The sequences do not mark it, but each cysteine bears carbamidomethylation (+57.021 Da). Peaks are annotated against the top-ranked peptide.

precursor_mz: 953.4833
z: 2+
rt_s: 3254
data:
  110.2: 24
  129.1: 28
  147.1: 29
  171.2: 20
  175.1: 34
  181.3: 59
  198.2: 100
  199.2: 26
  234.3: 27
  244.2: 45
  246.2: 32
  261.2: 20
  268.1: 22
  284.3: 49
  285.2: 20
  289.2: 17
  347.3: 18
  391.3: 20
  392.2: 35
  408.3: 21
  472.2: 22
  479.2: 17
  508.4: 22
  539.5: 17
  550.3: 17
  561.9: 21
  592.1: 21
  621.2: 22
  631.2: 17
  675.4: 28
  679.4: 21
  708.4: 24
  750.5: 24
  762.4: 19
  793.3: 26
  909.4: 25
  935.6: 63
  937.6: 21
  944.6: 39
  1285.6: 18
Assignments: y1 at 147.1; y2 at 234.3; y4 at 392.2; y8 at 793.3; y10 at 937.6; y13 at 1285.6; b2 at 171.2; b3 at 284.3; b6 at 621.2; b7 at 708.4; y1-18 at 129.1; precursor-18^2 at 944.6; immonium H at 110.2
Assignment: VALLSHSNFGSSNSLSASK 0.99
Error: -3.8 ppm
Bonds covered: 9 of 18

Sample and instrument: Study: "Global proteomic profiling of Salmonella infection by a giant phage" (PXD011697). Source organism: Salmonella phage SPN3US. Sample conditions: material: cells; medium: M9CA medium with glucose. Digestion was done with trypsin. Data acquired on Orbitrap Fusion Lumos. MS2 resolution: low (0.5 m/z tolerance).